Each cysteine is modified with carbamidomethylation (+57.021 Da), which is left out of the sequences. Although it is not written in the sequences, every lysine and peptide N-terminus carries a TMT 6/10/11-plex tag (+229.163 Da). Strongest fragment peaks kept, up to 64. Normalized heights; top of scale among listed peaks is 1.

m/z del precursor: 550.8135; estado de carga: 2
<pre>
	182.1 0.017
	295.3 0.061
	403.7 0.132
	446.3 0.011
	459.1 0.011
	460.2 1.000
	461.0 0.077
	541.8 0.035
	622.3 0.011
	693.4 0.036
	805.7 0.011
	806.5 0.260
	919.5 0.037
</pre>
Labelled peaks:
- y1, 182.1
- y2, 295.3
- parent-H2O++, 541.8
- b4, 622.3
- b5, 693.4
- b6, 806.5
- b7, 919.5
Possible peptides: {"STGFALIY": "99%"}
Chemical formula: C50[13C]4H82N9[15N]O14
Precursor mass error: +0.7 ppm
Share of listed intensity explained: 27%
Organism: Paratrimastix pyriformis
Specificity: one end was not made by the enzyme

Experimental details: The analysed material came from Paratrimastix pyriformis. Sample conditions: material: cells; tmt channels: differential centrifugation subcellular fractions (LOPIT). Protease used: trypsin. Fragmentation was carried out by CID, with Orbitrap Fusion as the instrument. Fragment masses are of low resolution, good to about 0.5 m/z.